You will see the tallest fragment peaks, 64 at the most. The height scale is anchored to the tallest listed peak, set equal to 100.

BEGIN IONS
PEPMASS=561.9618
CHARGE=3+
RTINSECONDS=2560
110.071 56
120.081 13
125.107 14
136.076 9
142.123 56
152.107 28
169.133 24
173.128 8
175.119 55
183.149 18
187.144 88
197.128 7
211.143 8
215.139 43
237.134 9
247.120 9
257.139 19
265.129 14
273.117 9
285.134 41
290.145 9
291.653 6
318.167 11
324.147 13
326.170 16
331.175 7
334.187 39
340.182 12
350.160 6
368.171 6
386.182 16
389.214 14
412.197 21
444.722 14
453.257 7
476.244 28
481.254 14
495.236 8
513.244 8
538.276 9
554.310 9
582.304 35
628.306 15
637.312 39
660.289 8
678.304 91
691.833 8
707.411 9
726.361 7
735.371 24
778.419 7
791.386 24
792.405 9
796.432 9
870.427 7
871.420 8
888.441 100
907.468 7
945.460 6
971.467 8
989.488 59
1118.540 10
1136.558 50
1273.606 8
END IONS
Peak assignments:
- Imm-H, 110.071
- Imm-F, 120.081
- y1, 175.119
- internal PL-CO, 183.149
- a2, 187.144
- b2-H2O, 197.128
- internal PL, 211.143
- b2, 215.139
- internal VH, 237.134
- internal HF-CO, 257.139
- y2-NH3, 273.117
- internal HF, 285.134
- y2, 290.145
- internal PLD, 326.170
- internal PVH, 334.187
- internal HFT-H2O, 368.171
- internal HFT, 386.182
- y3, 389.214
- y8^2, 444.722
- y4, 476.244
- internal PVHF, 481.254
- internal PVHFT, 582.304
- y11-H2O^2, 628.306
- y11^2, 637.312
- y6-H2O, 660.289
- y6, 678.304
- y13-H2O^2, 726.361
- y13^2, 735.371
- b7-H2O, 778.419
- y7, 791.386
- b7, 796.432
- y8-H2O, 870.427
- y8-NH3, 871.420
- y8, 888.441
- y9, 989.488
- y10-H2O, 1118.540
- y10, 1136.558
- y11, 1273.606
Candidate: LTPVHFTPLDSSVDR
Confidence in the match: very strong
Modifications: none
Molecular formula: C75H118N20O24
Calculated monoisotopic mass: 1682.8628 Da
Explained intensity: 76%
Bonds covered: 11 of 14
Protein match: Nitric oxide synthase-interacting protein (NOSIP, Q9Y314)
Organism: Homo sapiens
Residues the ladder does not order: L1-T2, P3-V4, D10-S11

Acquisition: The sample comes from Homo sapiens. Fragmentation | HCD.